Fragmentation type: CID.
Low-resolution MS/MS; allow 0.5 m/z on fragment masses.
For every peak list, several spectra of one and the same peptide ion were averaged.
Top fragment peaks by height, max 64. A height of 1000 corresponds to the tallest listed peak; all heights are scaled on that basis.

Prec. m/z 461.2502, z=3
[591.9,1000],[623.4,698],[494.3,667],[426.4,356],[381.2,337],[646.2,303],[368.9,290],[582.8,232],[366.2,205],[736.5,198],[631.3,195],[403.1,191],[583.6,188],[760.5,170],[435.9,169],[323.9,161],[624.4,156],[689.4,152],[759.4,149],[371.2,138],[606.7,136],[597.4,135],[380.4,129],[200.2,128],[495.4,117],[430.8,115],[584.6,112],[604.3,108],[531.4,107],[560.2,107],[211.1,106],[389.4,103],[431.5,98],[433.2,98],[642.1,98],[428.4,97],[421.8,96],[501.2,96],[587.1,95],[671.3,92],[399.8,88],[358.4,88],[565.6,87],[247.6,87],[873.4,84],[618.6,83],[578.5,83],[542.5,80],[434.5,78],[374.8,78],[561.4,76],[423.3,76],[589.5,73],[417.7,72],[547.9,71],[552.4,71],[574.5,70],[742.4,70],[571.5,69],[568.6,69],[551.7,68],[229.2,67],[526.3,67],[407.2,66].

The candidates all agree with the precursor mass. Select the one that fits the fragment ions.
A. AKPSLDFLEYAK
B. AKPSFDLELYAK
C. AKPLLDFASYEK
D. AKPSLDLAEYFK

AKPSFDLELYAK, listed as B. Matched b and y ions by option: 9 for A, 17 for B, 6 for C and 4 for D.

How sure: 0.99
Interpreted peaks: y(3)+ (381.2), y(4)+ (494.3), y(5)+ (623.4), y(6)+ (736.5), y(6)++ (368.9), y(7)++ (426.4), y(10)++ (591.9), b(5)+ (531.4), b(6)+ (646.2), b(6)++ (323.9), b(7)+ (759.4), b(7)++ (380.4), b(9)++ (501.2), b(11)++ (618.6), b(4)-H2O+ (366.2), b(7)-NH3+ (742.4), b(8)-H2O++ (435.9), b(2)+ or y(2)-H2O+ (200.2), b(10)++ or y(10)-H2O++ (582.8), y(4)+ iso1 (495.4), y(5)+ iso1 (624.4)